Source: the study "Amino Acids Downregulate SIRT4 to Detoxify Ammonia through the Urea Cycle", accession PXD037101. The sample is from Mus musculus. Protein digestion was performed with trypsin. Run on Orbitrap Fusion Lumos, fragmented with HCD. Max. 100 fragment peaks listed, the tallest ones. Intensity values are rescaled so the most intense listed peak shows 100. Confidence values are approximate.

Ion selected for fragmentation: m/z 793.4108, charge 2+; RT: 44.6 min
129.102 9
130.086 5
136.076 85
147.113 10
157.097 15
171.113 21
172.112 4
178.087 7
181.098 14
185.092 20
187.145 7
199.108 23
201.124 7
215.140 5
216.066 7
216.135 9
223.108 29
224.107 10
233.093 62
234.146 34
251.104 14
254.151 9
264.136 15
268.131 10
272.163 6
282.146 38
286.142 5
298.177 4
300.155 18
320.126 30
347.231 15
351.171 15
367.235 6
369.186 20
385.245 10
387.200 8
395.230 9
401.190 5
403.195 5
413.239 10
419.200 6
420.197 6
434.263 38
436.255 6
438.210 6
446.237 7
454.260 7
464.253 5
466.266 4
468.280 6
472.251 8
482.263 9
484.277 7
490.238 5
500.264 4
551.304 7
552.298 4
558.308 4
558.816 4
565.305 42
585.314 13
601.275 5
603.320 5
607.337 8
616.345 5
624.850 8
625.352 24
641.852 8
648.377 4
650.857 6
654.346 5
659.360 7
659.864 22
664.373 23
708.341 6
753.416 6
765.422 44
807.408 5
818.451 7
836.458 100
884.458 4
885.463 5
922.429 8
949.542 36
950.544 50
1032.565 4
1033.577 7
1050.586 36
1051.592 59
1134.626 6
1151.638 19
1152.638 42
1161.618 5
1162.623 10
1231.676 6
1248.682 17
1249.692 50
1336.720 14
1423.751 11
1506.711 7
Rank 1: YSSPTTIATVMSLSK
Match confidence: confident
Monoisotopic mass: 1584.8069 Da | Matched intensity: 60% | Backbone bonds with an ion: 13 of 14 | From protein: Peroxisomal bifunctional enzyme (Ehhadh, Q9DBM2) | Precursor neutral mass: 1584.807 Da
Matched peaks:
ion	m/z
y1-H2O	129.102
y1-NH3	130.086
Y immonium	136.076
y1	147.113
internal-SP-CO	157.097
internal-PT-CO	171.113
internal-PT-H2O	181.098
internal-SP	185.092
internal-TI-CO	187.145
internal-PT	199.108
internal-TV	201.124
internal-TI	215.140
y2-H2O	216.135
a2	223.108
b2-H2O	233.093
y2	234.146
b2	251.104
internal-ATV-H2O	254.151
internal-SPT-H2O	268.131
internal-ATV	272.163
internal-PTT-H2O	282.146
internal-SPT	286.142
internal-PTT	300.155
b3-H2O	320.126
y3	347.231
internal-IATV	385.245
internal-PTTI	413.239
internal-TVMS	419.200
y4	434.263
y9-H2O 2+	466.266
internal-PTTIA	484.277
y5	565.305
y12 2+	624.850
y13-H2O 2+	659.360
y6	664.373
y7	765.422
y8-H2O	818.451
y8	836.458
y9	949.542
y10	1050.586
y11	1151.638
y12-NH3	1231.676
y12	1248.682
Looks chimeric with: QAPQTVHLPSGETLDVFDAAER (3+, m/z 794.40): y4 446.237, y7 807.408, y8 922.429, y14 1506.711